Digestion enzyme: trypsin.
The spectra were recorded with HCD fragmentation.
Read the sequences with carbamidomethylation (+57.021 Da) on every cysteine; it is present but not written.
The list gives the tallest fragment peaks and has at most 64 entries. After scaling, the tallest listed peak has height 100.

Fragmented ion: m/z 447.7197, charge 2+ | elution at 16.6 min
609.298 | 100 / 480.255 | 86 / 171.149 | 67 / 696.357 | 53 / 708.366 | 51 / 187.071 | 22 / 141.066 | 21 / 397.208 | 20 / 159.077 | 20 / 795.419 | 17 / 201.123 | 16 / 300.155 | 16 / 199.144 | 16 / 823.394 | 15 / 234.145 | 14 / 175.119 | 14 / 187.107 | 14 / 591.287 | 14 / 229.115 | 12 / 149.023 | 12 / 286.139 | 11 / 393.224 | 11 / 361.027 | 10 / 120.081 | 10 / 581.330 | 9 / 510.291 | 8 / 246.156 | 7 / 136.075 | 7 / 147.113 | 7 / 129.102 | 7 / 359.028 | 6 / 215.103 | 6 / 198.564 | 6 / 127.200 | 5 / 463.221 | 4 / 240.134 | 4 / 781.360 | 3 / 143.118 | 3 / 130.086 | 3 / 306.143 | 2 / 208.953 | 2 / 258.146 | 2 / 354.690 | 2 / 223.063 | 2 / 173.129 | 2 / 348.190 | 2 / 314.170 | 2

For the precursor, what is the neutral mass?
893.425 Da, i.e. (m/z − 1.00728) × 2.

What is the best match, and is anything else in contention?
* ADVESFAR | 99%

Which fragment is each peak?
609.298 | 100 y5 / 480.255 | 86 y4 / 171.149 | 67 ? / 696.357 | 53 ? / 708.366 | 51 y6 / 187.071 | 22 b2 / 141.066 | 21 ? / 397.208 | 20 ? / 159.077 | 20 a2 / 795.419 | 17 ? / 201.123 | 16 ? / 300.155 | 16 ? / 199.144 | 16 ? / 823.394 | 15 y7 / 234.145 | 14 ? / 175.119 | 14 y1 / 187.107 | 14 int DV-28 / 591.287 | 14 y5-18 / 229.115 | 12 ? / 149.023 | 12 ? / 286.139 | 11 b3 / 393.224 | 11 y3 / 361.027 | 10 ? / 120.081 | 10 immonium F / 581.330 | 9 ? / 510.291 | 8 ? / 246.156 | 7 y2 / 136.075 | 7 ? / 147.113 | 7 ? / 129.102 | 7 ? / 359.028 | 6 ? / 215.103 | 6 int DV / 198.564 | 6 ? / 127.200 | 5 ? / 463.221 | 4 int VESF / 240.134 | 4 ? / 781.360 | 3 ? / 143.118 | 3 ? / 130.086 | 3 ? / 306.143 | 2 int SFA / 208.953 | 2 ? / 258.146 | 2 a3 / 354.690 | 2 y6^2 / 223.063 | 2 ? / 173.129 | 2 ? / 348.190 | 2 ? / 314.170 | 2 ?
Probable second peptide in the scan: VVDALYSK, 2+, precursor 447.75. Ions: 147.113 y1, 199.144 b2, 234.145 y2, 314.170 b3, 397.208 y3, 510.291 y4, 581.330 y5, 696.357 y6, 795.419 y7